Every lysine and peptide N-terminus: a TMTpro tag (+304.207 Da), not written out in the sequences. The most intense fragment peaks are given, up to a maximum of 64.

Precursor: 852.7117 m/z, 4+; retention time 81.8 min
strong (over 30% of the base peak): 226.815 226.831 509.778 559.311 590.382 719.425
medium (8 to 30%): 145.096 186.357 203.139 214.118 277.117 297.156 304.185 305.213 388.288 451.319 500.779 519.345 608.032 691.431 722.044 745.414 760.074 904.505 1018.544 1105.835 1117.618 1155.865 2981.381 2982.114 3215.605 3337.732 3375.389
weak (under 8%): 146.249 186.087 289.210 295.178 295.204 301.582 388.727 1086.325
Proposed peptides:
* TLAEGQNVEFEIQDGQKGPAAVNVTAI - high
Mods: only the fixed ones | Share of listed intensity explained: 32% | Backbone bonds with an ion: 8 of 26 | Precursor neutral mass: 3406.818 Da
Marked peaks:
- y2, 203.139
- y3, 304.185
- b2, 519.345
- b3, 590.382
- b4, 719.425
- b6, 904.505
- b7, 1018.544
- b8, 1117.618
- a4, 691.431
- int. GPAA, 297.156
- intact tag, 305.213

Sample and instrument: Protein cleavage by trypsin. Instrument used: Orbitrap Fusion Lumos.